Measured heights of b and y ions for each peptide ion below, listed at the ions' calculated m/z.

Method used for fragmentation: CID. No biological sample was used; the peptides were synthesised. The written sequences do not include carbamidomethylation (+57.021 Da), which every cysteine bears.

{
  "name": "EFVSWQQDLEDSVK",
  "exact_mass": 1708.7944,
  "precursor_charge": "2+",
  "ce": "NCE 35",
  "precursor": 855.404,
  "m_z": [246.18,277.12,333.21,376.19,403.20,448.24,463.22,467.23,531.26,577.28,624.30,649.30,667.81,690.37,717.35,777.36,805.39,905.42,933.45,1020.44,1061.51,1133.53,1247.59,1262.57,1334.62,1377.60,1433.69,1464.63,1563.70],
  "y": [2,13,8,8,2,20,4,1,4,25,16,11,45,13,66,17,43,6,70,4,93,7,52,9,100,7,6,2,4],
  "ion": ["y2","b2","y3","b3","y7 2+","y4","b4","y8 2+","y9 2+","y5","y10 2+","b5","y11 2+","y6","y12 2+","b6","y7","b7","y8","b8","y9","b9","y10","b10","y11","b11","y12","b12","b13"]
}

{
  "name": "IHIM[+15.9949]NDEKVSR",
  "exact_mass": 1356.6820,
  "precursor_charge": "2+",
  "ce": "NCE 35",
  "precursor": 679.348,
  "m_z": [251.15,262.15,361.22,364.23,367.20,370.67,424.22,489.31,499.24,511.27,548.78,554.28,592.29,618.36,622.81,625.31,733.38,740.34,847.43,869.38,994.46,997.48,1096.55,1107.55,1183.58],
  "y": [38,13,11,26,1,3,14,21,47,5,14,26,48,26,95,85,6,13,11,10,28,1,6,59,100],
  "ion": ["b2","y2","y3","b3","y6 2+","b6 2+","y7 2+","y4","b8 2+","b4","b9 2+","y9 2+","b10 2+","y5","y10 2+","b5","y6","b6","y7","b7","y8","b8","b9","y9","b10"]
}

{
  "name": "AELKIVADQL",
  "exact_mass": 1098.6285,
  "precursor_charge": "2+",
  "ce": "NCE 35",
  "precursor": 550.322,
  "m_z": [201.09,260.16,278.18,314.17,327.71,363.23,375.19,420.74,442.27,446.22,450.28,484.77,514.80,545.29,555.35,654.42,658.38,725.46,786.47,840.48,899.56,968.54,1028.60],
  "y": [13,13,1,7,1,1,26,12,9,46,2,65,1,1,6,100,12,55,7,29,16,26,1],
  "ion": ["b2","y2","b5 2+","b3","b6 2+","b7 2+","y3","b8 2+","b4","y4","y8 2+","b9 2+","y9 2+","y5","b5","b6","y6","b7","y7","b8","y8","b9","y9"]
}

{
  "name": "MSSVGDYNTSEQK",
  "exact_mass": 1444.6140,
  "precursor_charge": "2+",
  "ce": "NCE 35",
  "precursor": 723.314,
  "m_z": [219.08,275.17,306.11,404.21,405.18,435.20,462.20,491.25,521.23,570.76,577.23,592.29,614.28,657.79,706.34,740.29,854.33,869.40,955.38,984.43,1041.45,1042.41,1140.52,1171.46,1227.55,1299.52,1314.58],
  "y": [2,3,2,3,4,1,1,11,3,5,6,10,28,11,22,2,3,24,4,20,100,29,15,3,10,3,4],
  "ion": ["b2","y2","b3","y3","b4","y7 2+","b5","y4","y9 2+","y10 2+","b6","y5","y11 2+","y12 2+","y6","b7","b8","y7","b9","y8","y9","b10","y10","b11","y11","b12","y12"]
}